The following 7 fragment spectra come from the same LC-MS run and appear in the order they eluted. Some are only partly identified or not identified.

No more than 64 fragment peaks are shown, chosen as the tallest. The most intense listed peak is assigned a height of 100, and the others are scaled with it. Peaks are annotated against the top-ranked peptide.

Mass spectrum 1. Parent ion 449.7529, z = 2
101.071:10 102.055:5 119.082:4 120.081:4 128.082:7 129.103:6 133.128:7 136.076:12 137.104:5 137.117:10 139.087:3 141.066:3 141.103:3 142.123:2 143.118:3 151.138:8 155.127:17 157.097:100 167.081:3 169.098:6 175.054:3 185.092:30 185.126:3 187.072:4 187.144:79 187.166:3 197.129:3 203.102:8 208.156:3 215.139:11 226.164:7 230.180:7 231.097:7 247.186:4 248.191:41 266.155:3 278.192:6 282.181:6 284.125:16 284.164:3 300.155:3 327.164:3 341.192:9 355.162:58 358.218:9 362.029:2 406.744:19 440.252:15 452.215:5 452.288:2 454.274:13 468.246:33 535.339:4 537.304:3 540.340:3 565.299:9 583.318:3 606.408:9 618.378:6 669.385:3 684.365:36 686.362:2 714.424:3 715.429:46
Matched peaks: 155.13 -> y1 +K(+8.01) | 341.19 -> y3 +GE | 454.27 -> y4 +L | 583.32 -> y5 +E | 684.37 -> y6 +T | 215.14 -> b2 +TI | 137.12 -> y1-H2O | 197.13 -> b2-H2O | 187.14 -> a2 | 300.16 -> int ELG | 102.06 -> imm. E
Top candidate: TITELGEK(+8.01), near certain, 99%
Mods: a heavy SILAC label on K8; Protein match: Dihydrolipoyllysine-residue succinyltransferase component of 2-oxoglutarate dehydrogenase complex, mitochondrial (DLST, P36957)

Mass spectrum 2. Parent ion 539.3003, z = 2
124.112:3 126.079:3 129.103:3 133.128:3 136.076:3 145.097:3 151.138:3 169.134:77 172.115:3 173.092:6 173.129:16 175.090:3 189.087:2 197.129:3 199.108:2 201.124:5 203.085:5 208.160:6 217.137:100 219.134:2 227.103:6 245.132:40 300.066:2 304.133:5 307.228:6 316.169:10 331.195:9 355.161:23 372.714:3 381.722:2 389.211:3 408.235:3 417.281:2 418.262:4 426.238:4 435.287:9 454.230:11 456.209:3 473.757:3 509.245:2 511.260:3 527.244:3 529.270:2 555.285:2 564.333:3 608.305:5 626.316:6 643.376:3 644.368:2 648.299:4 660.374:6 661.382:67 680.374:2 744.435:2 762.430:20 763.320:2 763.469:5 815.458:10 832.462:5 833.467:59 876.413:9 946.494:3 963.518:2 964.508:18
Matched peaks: 151.14 -> y1 +K(+4.03) | 208.16 -> y2 +G | 307.23 -> y3 +V | 435.29 -> y4 +Q | 564.33 -> y5 +E | 661.38 -> y6 +P | 331.20 -> y6++ | 762.43 -> y7 +T | 381.72 -> y7++ | 833.47 -> y8 +A | 964.51 -> y9 +M | 245.13 -> b2 +IM | 316.17 -> b3 +A | 133.13 -> y1-H2O | 418.26 -> y4-NH3 | 643.38 -> y6-H2O | 372.71 -> y7-H2O++ | 815.46 -> y8-H2O | 408.24 -> y8-H2O++ | 946.49 -> y9-H2O | 473.76 -> y9-H2O++ | 217.14 -> a2 | 145.10 -> int AT-CO | 173.09 -> int AT | 175.09 -> int MA-CO | 199.11 -> int TP | 203.09 -> int MA | 227.10 -> int PE | 304.13 -> int MAT | 355.16 -> int PEQ | 454.23 -> int PEQV | 456.21 -> int TPEQ
Top candidate: IMATPEQVGK(+4.03), near certain, 99%
Mods: a SILAC label on K10; Protein match: X-ray repair cross-complementing protein 6 (XRCC6, P12956)

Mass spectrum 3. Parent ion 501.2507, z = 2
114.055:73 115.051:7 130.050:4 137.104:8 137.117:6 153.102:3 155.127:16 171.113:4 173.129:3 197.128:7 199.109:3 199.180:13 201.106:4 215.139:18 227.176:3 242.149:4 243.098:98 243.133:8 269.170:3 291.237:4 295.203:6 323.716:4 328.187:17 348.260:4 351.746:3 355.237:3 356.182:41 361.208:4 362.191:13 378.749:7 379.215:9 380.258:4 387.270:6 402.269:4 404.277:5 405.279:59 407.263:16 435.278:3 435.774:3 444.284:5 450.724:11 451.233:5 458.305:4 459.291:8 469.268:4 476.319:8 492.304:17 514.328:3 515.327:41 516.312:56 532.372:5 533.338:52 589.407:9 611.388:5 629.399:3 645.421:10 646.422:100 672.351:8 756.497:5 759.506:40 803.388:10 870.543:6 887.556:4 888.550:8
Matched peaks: 155.13 -> y1 +K(+8.01) | 672.35 -> y6 | 803.39 -> y7 +M | 450.72 -> y8++ +P | 199.11 -> b2 +TP | 137.12 -> y1-H2O | 171.11 -> a2
Top candidate: TPMDMGTIK(+8.01), toss-up, 40%

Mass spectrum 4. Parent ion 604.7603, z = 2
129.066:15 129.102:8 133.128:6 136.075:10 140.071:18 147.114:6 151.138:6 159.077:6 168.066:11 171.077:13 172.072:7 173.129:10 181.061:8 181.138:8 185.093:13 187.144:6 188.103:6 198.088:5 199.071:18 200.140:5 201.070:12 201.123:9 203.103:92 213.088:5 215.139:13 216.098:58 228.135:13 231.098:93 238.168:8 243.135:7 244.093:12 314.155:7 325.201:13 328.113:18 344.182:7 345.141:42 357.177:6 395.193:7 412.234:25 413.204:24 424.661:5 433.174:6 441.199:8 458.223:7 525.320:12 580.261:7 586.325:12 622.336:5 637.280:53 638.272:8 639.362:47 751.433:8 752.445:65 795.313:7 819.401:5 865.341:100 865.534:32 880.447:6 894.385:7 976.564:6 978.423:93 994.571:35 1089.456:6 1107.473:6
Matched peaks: 181.14 -> y1 +R[+6.0201] | 580.26 -> y4 +NC[+125.0477]G | 637.28 -> y5 +G | 865.34 -> y6 +C[+125.0477] | 433.17 -> y6++ | 978.42 -> y7 +L | 1107.47 -> y8 +E | 231.10 -> b2 +TE | 344.18 -> b3 +L | 424.66 -> y6-NH3++ | 1089.46 -> y8-H2O | 213.09 -> b2-H2O | 203.10 -> a2
Top candidate: TELC[+125.0477]GNC[+125.0477]GR[+6.0201], very likely, 90%
Protein match: TRAF-type zinc finger domain-containing protein 1 (TRAFD1, O14545)

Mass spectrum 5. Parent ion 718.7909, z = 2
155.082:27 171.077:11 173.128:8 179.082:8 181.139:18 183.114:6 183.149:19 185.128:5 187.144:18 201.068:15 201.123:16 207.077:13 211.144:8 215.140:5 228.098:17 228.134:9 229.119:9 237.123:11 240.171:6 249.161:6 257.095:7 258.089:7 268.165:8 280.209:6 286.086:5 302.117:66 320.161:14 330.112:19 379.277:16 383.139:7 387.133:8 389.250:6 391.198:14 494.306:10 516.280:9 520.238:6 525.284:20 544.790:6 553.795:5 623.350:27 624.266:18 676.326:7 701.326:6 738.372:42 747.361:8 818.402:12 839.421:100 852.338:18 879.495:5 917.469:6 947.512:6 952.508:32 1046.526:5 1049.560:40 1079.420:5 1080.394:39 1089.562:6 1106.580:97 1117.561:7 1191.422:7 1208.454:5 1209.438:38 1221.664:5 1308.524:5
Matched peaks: 185.13 -> y1 +R[+10.0083] | 852.34 -> y5 | 1080.39 -> y6 +C[+125.0477] | 1209.44 -> y7 +E | 228.13 -> b3 +GAV | 1191.42 -> y7-H2O
Top candidate: GAVEC[+125.0477]C[+125.0477]PNC[+125.0477]R[+10.0083], likely, 75%

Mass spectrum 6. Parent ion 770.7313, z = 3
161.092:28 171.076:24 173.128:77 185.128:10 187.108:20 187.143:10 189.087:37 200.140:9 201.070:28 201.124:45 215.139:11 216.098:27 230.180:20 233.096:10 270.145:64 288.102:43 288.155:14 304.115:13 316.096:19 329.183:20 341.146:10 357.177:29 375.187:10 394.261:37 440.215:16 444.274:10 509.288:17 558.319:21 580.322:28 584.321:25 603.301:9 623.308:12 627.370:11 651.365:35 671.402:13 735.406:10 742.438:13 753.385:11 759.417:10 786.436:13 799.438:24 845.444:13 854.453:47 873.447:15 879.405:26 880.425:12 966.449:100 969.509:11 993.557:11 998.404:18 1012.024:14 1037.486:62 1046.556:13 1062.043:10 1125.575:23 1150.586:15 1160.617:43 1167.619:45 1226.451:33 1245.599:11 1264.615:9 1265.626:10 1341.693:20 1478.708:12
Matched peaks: 394.26 -> y4 | 509.29 -> y5 +D | 580.32 -> y6 +A | 651.37 -> y7 +A | 879.41 -> y8 +C[+125.0477] | 440.22 -> y8++ | 966.45 -> y9 +S | 1037.49 -> y10 +A | 1150.59 -> y11 +L | 1264.62 -> y12 +N | 1478.71 -> y14 +DV | 854.45 -> y16++ +PK[+4.0251] | 1012.02 -> y19++ +SLD | 189.09 -> b2 +ST | 288.16 -> b3 +V | 375.19 -> b4 +S | 603.30 -> b6 +LD | 1046.56 -> b10 | 1160.62 -> b11 +N | 845.44 -> y16-H2O++ | 171.08 -> b2-H2O | 270.15 -> b3-H2O | 357.18 -> b4-H2O | 161.09 -> a2 | 173.13 -> int TV-CO | 185.13 -> int LA | 187.11 -> int VS | 201.12 -> int TV | 230.18 -> int PK[+4.0251] | 288.10 -> int SC[+125.0477]-CO | 316.10 -> int SC[+125.0477] | 444.27 -> int PK[+4.0251]DV | 558.32 -> int PK[+4.0251]DVN | 671.40 -> int PK[+4.0251]DVNL | 1265.63 -> y12 isotope
Top candidate: STVSLDPK[+4.0251]DVNLASC[+125.0477]AADGSVK[+4.0251], very likely, 90%
Protein match: U4/U6 small nuclear ribonucleoprotein Prp4 (PRPF4, O43172)

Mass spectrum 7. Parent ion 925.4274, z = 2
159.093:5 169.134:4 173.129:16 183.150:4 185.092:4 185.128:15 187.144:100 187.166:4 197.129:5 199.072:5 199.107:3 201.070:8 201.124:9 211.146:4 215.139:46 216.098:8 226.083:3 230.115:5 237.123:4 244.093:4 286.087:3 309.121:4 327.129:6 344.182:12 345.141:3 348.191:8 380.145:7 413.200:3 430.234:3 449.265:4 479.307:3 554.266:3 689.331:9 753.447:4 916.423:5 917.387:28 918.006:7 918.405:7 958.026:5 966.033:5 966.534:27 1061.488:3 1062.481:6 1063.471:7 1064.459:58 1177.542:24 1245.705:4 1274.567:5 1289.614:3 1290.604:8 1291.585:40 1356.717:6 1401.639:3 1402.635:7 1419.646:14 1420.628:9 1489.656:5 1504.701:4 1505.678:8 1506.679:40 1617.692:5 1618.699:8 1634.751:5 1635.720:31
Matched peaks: 185.13 -> y1 +R[+10.0083] | 348.19 -> y2 +Y | 689.33 -> y4 +C[+125.0477]L | 917.39 -> y5 +C[+125.0477] | 1064.46 -> y6 +F | 1177.54 -> y7 +L | 1291.59 -> y8 +N | 1419.65 -> y9 +Q | 1506.68 -> y10 +S | 1635.72 -> y11 +E | 215.14 -> b2 +TL | 344.18 -> b3 +E | 1274.57 -> y8-NH3 | 1489.66 -> y10-NH3 | 1618.70 -> y11-NH3 | 197.13 -> b2-H2O | 413.20 -> b4-H2O | 187.14 -> a2 | 916.42 -> precursor-H2O++ | 216.10 -> int SQ | 327.13 -> int ESQ-H2O | 345.14 -> int ESQ
Top candidate: TLESQNLFC[+125.0477]C[+125.0477]LYR[+10.0083], very likely, 90%
Protein match: Protein VAC14 homolog (VAC14, Q08AM6)

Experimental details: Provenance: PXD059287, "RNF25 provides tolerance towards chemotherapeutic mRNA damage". Sample from Homo sapiens. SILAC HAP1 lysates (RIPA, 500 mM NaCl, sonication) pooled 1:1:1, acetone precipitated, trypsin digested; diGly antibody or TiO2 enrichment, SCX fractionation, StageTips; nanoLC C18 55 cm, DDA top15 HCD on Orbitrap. Sample conditions: strain: HAP1; material: cells; dose: 5 µM; time: 4 hours; extract: diGly (ubiquitin remnant) peptide enrichment. Cleavage enzyme: trypsin. Instrument used: Q Exactive Plus. Fragmentation used: HCD.